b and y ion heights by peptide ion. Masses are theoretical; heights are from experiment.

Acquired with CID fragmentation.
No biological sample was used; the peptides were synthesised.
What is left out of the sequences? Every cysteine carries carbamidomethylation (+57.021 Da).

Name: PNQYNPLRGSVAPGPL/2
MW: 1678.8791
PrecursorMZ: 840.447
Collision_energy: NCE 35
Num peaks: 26
286.176 4 y3
340.162 2 b3
383.229 48 y4
454.266 19 y5
503.225 2 b4
613.817 2 b11^2+
617.268 4 b5
640.366 2 y7
649.336 3 b12^2+
670.870 1 y13^2+
697.388 6 y8
726.373 13 b14^2+
774.900 9 b15^2+
791.920 1 y15^2+
827.405 1 b7
853.489 3 y9
966.573 2 y10
983.506 7 b8
1040.527 1 b9
1063.626 14 y11
1127.559 2 b10
1177.669 6 y12
1226.628 34 b11
1297.665 100 b12
1340.732 3 y13
1451.739 3 b14

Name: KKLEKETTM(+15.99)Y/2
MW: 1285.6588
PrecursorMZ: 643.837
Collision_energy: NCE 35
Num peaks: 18
257.197 10 b2
329.117 17 y2
370.281 7 b3
430.164 10 y3
479.782 5 b8^2+
499.324 19 b4
531.212 10 y4
553.300 74 b9^2+
579.789 100 y9^2+
627.419 17 b5
660.255 5 y5
756.461 12 b6
788.349 21 y6
857.509 12 b7
917.392 24 y7
958.557 17 b8
1030.476 62 y8
1158.571 24 y9

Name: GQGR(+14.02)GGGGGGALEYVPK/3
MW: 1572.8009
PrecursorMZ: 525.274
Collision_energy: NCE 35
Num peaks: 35
186.087 6 b2
243.109 7 b3
244.166 54 y2
292.649 1 b7^2+
318.174 1 y5^2+
321.159 4 b8^2+
343.234 14 y3
349.670 10 b9^2+
374.716 36 y6^2+
378.181 14 b10^2+
410.234 8 y7^2+
413.226 6 b4
413.699 70 b11^2+
438.745 7 y8^2+
467.256 7 y9^2+
470.247 93 b5
495.766 8 y10^2+
506.297 52 y4
534.763 12 b13^2+
581.299 2 y13^2+
584.290 7 b7
616.294 42 b14^2+
635.340 100 y5
641.311 17 b8
666.357 95 y14^2+
694.868 83 y15^2+
698.333 10 b9
714.355 7 b16^2+
748.424 97 y6
755.354 12 b10
819.461 12 y7
826.391 30 b11
876.483 9 y8
933.504 4 y9
939.476 1 b12

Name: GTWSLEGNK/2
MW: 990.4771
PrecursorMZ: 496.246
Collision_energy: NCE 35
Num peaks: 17
147.113 3 y1
159.076 17 b2
261.156 3 y2
318.177 22 y3
324.172 10 y6^2+
345.156 7 b3
417.211 100 y7^2+
432.188 22 b4
447.220 37 y4
467.735 23 y8^2+
545.272 15 b5
560.304 28 y5
647.336 57 y6
674.314 28 b6
731.336 3 b7
833.415 37 y7
845.379 7 b8

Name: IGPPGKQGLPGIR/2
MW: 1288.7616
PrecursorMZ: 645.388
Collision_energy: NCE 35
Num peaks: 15
442.277 10 y4
511.809 5 y10^2+
550.335 2 b6
560.335 100 y11^2+
588.846 26 y12^2+
612.383 7 y6
678.393 3 b7
735.415 1 b8
740.441 8 y7
848.499 5 b9
868.536 2 y8
925.558 3 y9
1002.573 2 b11
1022.611 10 y10
1115.657 1 b12

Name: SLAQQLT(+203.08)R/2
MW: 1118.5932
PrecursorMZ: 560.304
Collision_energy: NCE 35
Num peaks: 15
175.119 28 y1
201.123 51 b2
272.160 36 b3
360.698 5 y4^2+
400.219 47 b4
424.727 10 y5^2+
460.246 98 y6^2+
479.246 55 y2
528.278 38 b5
592.330 25 y3
641.362 63 b6
720.389 27 y4
848.447 30 y5
919.484 100 y6
945.489 19 b7

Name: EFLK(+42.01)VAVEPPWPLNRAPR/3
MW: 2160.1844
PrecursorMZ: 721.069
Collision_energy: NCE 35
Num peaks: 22
277.118 2 b2
390.202 2 b3
412.248 3 y7^2+
479.766 1 b8^2+
505.288 1 y8^2+
553.815 1 y9^2+
560.308 5 b4
576.819 2 b10^2+
602.341 36 y10^2+
613.353 4 y5
659.376 10 b5
666.862 22 y11^2+
669.858 1 b11^2+
730.413 2 b6
751.915 100 y13^2+
801.449 82 y14^2+
823.490 1 y7
829.482 4 b7
886.502 15 y15^2+
943.044 6 y16^2+
958.524 6 b8
994.044 1 b17^2+

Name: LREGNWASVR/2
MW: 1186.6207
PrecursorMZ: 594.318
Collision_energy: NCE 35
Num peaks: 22
175.119 15 y1
270.192 16 b2
274.187 5 y2
361.219 14 y3
378.693 2 b6^2+
399.235 12 b3
414.212 3 b7^2+
432.257 22 y4
456.257 4 b4
457.728 4 b8^2+
459.725 1 y8^2+
507.262 3 b9^2+
537.776 12 y9^2+
570.299 19 b5
618.336 21 y5
732.379 9 y6
756.379 13 b6
789.400 53 y7
827.416 36 b7
914.448 29 b8
918.443 100 y8
1013.516 49 b9

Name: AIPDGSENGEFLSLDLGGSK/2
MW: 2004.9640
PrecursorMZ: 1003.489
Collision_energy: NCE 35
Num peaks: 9
461.272 1 y5
576.299 1 y6
776.415 4 y8
889.499 2 y9
911.429 100 y18^2+
1036.567 2 y10
1222.631 2 y12
1230.564 2 b12
1336.674 1 y13

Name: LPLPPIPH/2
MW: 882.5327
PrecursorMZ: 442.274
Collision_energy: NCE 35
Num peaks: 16
156.077 2 y1
211.144 39 b2
253.130 14 y2
280.663 18 y5^2+
324.228 41 b3
337.205 21 y6^2+
366.214 1 y3
385.732 53 y7^2+
421.281 7 b4
463.266 13 y4
518.334 2 b5
560.319 100 y5
631.418 12 b6
673.403 28 y6
728.471 1 b7
770.456 3 y7

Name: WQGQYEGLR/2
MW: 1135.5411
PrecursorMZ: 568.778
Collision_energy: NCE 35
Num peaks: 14
175.119 2 y1
288.203 1 y2
315.145 24 b2
345.224 10 y3
372.167 2 b3
474.267 5 y4
475.738 4 y8^2+
500.225 3 b4
637.330 9 y5
765.389 4 y6
792.331 2 b6
822.410 100 y7
950.469 3 y8
962.437 2 b8

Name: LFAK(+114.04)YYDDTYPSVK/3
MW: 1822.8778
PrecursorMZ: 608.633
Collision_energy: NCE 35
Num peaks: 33
215.637 1 y4^2+
246.181 2 y2
261.160 14 b2
297.168 1 y5^2+
332.197 4 b3
333.213 2 y3
347.692 1 y6^2+
369.203 2 b5^2+
405.206 2 y7^2+
430.266 20 y4
450.734 6 b6^2+
462.719 3 y8^2+
508.248 16 b7^2+
544.251 10 y9^2+
565.761 9 b8^2+
574.335 12 b4
593.329 24 y5
616.285 5 b9^2+
625.782 11 y10^2+
694.377 10 y6
697.817 10 b10^2+
737.398 10 b5
746.851 15 y11^2+
782.370 100 y12^2+
789.859 13 b12^2+
809.404 8 y7
839.393 3 b13^2+
855.904 17 y13^2+
900.461 5 b6
924.431 9 y8
1015.488 3 b7
1087.494 2 y9
1130.515 1 b8

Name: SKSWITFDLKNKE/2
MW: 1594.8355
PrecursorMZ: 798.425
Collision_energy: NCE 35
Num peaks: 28
276.155 3 y2
303.166 2 b3
373.706 1 y6^2+
390.198 8 y3
489.246 5 b4
518.293 6 y4
539.782 2 b9^2+
554.306 1 y9^2+
602.330 13 b5
603.830 5 b10^2+
631.377 30 y5
647.346 2 y10^2+
660.851 8 b11^2+
690.862 25 y11^2+
703.377 7 b6
724.898 100 b12^2+
746.404 14 y6
754.909 3 y12^2+
850.446 6 b7
893.473 14 y7
965.473 30 b8
994.520 42 y8
1078.557 10 b9
1107.604 18 y9
1206.652 14 b10
1293.684 8 y10
1320.695 7 b11
1380.716 14 y11